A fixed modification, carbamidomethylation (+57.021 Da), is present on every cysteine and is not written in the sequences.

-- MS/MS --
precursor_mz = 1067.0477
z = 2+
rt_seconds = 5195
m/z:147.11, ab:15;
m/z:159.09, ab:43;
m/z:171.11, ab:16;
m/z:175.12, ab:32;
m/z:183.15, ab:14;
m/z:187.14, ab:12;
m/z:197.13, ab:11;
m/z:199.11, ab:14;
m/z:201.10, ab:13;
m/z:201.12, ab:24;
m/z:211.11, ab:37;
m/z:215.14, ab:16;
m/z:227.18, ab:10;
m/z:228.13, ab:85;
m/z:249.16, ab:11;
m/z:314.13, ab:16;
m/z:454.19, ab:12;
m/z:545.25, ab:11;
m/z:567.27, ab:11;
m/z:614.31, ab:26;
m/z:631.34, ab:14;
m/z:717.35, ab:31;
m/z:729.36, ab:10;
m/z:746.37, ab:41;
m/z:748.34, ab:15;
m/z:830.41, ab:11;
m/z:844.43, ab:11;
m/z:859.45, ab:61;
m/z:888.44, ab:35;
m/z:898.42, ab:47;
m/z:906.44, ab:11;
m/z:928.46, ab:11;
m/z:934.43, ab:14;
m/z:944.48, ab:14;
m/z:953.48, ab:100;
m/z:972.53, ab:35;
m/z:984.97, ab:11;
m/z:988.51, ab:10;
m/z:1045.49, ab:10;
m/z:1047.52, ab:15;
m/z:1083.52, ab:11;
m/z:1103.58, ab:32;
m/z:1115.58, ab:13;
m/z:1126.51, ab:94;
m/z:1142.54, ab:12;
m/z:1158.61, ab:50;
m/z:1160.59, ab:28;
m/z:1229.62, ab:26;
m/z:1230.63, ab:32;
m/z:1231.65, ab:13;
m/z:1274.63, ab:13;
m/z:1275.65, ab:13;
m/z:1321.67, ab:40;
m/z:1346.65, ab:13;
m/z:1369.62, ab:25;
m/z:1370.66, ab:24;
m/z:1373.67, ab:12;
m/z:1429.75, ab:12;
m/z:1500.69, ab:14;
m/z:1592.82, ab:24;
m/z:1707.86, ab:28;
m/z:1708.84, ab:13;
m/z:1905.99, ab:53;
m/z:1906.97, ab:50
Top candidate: VQPTN[+0.9840]GTLYWILDKDAAGGL [98%]
Mods: deamidation on N5
Monoisotopic mass: 2132.0790 Da
Precursor mass error: +0.9 ppm
Source protein: 6-phosphogluconolactonase (100119366, A0A7M7G857)
Neutral mass: 2132.081 Da
Order not shown by the fragments: V1-Q2, P3-T4, G6-L8, K14-A17, G18-L20
Fragment annotation:
- 159.09: Imm-W
- 171.11: y2-H2O
- 187.14: TL-CO internal
- 197.13: TL-H2O internal
- 199.11: PT internal
- 211.11: b2-NH3
- 215.14: TL internal
- 227.18: IL internal
- 228.13: b2
- 314.13: PTN[+0.9840] internal
- 614.31: y7-NH3
- 631.34: y7
- 746.37: y8
- 859.45: y9
- 944.48: b17++
- 953.48: y18++
- 972.53: y10
- 1158.61: y11
- 1274.63: b11
- 1275.65: b11 13C
- 1321.67: y12
- 1592.82: y15
- 1707.86: y16
- 1905.99: y18

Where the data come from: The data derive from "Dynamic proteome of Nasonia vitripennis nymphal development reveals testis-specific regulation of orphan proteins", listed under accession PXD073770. The sample material stems from Nasonia vitripennis. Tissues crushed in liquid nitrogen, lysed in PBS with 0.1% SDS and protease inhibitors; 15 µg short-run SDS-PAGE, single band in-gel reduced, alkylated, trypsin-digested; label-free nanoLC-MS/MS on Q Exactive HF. Protein digestion was performed with trypsin. The instrument was Q Exactive HF.